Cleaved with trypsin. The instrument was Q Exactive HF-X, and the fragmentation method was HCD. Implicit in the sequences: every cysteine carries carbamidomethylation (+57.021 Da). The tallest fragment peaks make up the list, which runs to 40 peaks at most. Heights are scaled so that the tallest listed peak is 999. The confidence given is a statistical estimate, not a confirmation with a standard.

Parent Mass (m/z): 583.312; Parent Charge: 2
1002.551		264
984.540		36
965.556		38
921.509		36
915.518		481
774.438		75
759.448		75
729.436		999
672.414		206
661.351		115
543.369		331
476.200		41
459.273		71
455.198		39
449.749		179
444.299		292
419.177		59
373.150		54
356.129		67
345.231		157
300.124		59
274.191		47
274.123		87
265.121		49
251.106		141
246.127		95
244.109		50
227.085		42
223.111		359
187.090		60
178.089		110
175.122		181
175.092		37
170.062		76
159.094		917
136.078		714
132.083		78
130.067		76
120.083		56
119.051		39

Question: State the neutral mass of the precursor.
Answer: A neutral mass of 1164.609 Da follows from (m/z − 1.00728) × 2.

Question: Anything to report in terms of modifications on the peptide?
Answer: No, there is none to report.

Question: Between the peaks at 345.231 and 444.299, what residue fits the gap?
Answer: A gap of 99.068 fits valine (V), residue mass 99.068.

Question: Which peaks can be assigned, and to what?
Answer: 729.436 (y7), 159.094 (immonium W), 136.078 (immonium Y), 915.518 (y8), 223.111 (a2), 543.369 (y5), 444.299 (y4), 1002.551 (y9), 672.414 (y6), 175.122 (y1), 449.749 (y8-NH3^2), 345.231 (y3), 251.106 (b2), 246.127 (internal SW-CO), 274.123 (internal SW), 419.177 (b3-H2O), 244.109 (internal WG), 274.191 (y2), 476.200 (b4-H2O), 984.540 (y9-H2O)

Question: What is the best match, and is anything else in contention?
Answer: YSWGEVVAVR (prob. 0.99)

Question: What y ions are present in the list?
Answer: y1, y2, y3, y4, y5, y6, y7, y8 and y9.

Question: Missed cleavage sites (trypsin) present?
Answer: The peptide contains none.

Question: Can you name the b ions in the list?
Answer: b2.

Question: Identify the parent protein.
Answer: DNA-binding protein (BTBSAS_100025, A0A291BV87, Brochothrix thermosphacta), residues 81 to 90.